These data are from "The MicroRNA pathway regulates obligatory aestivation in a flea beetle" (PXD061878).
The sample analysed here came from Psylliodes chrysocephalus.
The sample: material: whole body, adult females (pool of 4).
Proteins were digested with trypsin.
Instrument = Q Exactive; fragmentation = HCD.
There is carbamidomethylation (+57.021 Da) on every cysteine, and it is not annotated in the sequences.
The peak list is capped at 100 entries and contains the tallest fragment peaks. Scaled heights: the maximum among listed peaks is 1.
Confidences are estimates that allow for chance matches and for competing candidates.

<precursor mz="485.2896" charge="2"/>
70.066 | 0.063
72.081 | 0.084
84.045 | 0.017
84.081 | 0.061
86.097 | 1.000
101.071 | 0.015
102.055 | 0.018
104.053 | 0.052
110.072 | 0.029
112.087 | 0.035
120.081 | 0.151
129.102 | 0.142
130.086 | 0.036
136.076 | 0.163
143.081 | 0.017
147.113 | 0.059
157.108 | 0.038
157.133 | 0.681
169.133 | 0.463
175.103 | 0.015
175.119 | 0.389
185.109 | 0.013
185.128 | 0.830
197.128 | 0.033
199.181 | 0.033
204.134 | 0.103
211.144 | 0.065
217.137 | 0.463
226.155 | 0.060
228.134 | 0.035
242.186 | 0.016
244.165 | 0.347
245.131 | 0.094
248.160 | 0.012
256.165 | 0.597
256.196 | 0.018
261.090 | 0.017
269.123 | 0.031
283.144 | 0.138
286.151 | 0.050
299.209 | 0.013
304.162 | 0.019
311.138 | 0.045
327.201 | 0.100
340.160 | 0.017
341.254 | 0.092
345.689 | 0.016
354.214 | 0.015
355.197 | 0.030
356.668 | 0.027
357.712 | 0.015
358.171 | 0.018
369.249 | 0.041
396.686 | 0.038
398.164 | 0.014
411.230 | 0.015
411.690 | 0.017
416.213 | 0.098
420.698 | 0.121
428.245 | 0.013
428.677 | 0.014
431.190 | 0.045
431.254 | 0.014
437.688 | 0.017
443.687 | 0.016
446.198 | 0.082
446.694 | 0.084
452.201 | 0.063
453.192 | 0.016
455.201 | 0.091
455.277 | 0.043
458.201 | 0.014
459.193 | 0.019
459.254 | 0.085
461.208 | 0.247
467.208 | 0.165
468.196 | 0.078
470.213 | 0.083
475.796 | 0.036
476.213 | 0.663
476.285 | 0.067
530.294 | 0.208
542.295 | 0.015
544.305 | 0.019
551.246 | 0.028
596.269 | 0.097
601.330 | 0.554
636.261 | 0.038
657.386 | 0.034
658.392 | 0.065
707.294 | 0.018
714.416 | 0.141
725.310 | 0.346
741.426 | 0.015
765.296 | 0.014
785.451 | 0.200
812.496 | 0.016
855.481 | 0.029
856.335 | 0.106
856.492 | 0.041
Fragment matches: 147.113 is y1 | 244.165 is y2 | 459.254 is y4 | 530.294 is y5 | 601.330 is y6 | 714.416 is y7 | 357.712 is y7(2+) | 785.451 is y8 | 856.492 is y9 | 185.128 is b2 | 256.165 is b3 | 369.249 is b4 | 129.102 is y1-H2O | 130.086 is y1-NH3 | 226.155 is y2-H2O | 354.214 is y3-H2O | 355.197 is y3-NH3 | 157.133 is a2 | 341.254 is a4 | 476.285 is parent-H2O(2+) | 143.081 is int. AA | 327.201 is int. AAIA | 358.171 is int. AASQ | 70.066 is imm(P) | 84.045 is imm(Q-NH3) | 84.081 is imm(K-NH3) | 86.097 is imm(L/I) | 101.071 is imm(Q)
Assignment: LAAIAASQPK
Assignment confidence: 99%
Competing matches: none
Mods: none
Chemical formula: C43H76N12O13
Theoretical neutral mass: 968.5655 Da
Precursor mass error: -0.9 ppm
Share of listed intensity explained: 49%
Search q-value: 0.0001
Source protein: Spectrin beta chain (PSYICH_LOCUS1264, A0A9P0CIG6)
Measured neutral mass: 968.565 Da